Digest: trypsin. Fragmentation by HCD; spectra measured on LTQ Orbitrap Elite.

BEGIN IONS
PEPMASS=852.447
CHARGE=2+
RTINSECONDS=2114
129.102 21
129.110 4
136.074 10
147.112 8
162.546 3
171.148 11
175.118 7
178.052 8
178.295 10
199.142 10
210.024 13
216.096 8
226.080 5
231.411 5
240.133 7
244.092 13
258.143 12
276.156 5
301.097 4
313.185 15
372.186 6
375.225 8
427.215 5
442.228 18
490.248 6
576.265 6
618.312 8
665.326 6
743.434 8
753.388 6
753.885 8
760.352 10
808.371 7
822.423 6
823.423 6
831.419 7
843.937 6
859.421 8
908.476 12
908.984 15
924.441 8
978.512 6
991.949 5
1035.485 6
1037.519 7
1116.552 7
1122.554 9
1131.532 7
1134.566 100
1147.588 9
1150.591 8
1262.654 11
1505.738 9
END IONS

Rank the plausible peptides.
VVNEKPLSEFADVEK [99%]

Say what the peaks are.
1134.566 = y10, 129.102 = y1-H2O, 442.228 = b4, 313.185 = b3, 244.092 = int(NE), 258.143 = y2-H2O, 1262.654 = y11, 171.148 = a2, 199.142 = b2, 1505.738 = y13, 753.885 = y13²⁺ isotope, 924.441 = y8, 147.112 = y1, 216.096 = int(NE-CO), 375.225 = y3, 1037.519 = y9, 1116.552 = y10-H2O, 753.388 = y13²⁺, 665.326 = b12²⁺, 490.248 = y4, 843.937 = prec-NH3²⁺, 372.186 = int(NEK), 978.512 = b9-H2O, 427.215 = int(PLSE), 226.080 = int(NE-H2O), 276.156 = y2

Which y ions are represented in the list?
y1, y2, y3, y4, y8, y9, y10, y11 and y13.

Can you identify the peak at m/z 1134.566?
Identity of m/z 1134.566: y10 - the last 10 residues (PLSEFADVEK), charge 1+.